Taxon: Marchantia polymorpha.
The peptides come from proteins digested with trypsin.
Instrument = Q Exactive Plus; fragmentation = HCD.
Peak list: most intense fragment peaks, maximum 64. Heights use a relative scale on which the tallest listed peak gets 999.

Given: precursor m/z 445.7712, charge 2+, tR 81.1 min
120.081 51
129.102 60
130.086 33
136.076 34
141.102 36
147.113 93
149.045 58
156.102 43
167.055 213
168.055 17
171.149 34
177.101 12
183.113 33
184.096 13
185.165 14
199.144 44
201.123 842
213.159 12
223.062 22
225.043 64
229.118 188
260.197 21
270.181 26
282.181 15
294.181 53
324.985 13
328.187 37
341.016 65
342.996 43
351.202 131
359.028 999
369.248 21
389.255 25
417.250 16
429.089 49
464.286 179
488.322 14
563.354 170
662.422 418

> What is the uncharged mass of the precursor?
The calculation (m/z − 1.00728) × 2 returns 889.528 Da.

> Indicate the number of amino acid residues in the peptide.
8 amino acid residues.

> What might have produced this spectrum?
DIVVLGFK
Confidence in the match: 0.99

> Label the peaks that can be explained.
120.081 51 imm(F)
129.102 60 y1-H2O
130.086 33 y1-NH3
136.076 34 ?
141.102 36 ?
147.113 93 y1
149.045 58 ?
156.102 43 ?
167.055 213 ?
168.055 17 ?
171.149 34 int(VV-CO)
177.101 12 ?
183.113 33 ?
184.096 13 ?
185.165 14 int(IV-CO)
199.144 44 int(VV)
201.123 842 a2
213.159 12 int(IV)
223.062 22 ?
225.043 64 ?
229.118 188 b2
260.197 21 ?
270.181 26 int(VLG)
282.181 15 y5++
294.181 53 y2
324.985 13 ?
328.187 37 b3
341.016 65 ?
342.996 43 ?
351.202 131 y3
359.028 999 ?
369.248 21 int(VVLG)
389.255 25 ?
417.250 16 int(VLGF)
429.089 49 ?
464.286 179 y4
488.322 14 ?
563.354 170 y5
662.422 418 y6

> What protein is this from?
Pseudouridine synthase I TruA alpha/beta domain-containing protein (AXG93_221s1040, A0A176VP40), residues 214 to 221.

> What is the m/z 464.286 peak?
The peak at m/z 464.286 is y4: the last 4 residues (LGFK), charge 1+.

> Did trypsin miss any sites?
Missed cleavages: none.

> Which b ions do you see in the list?
b2 and b3.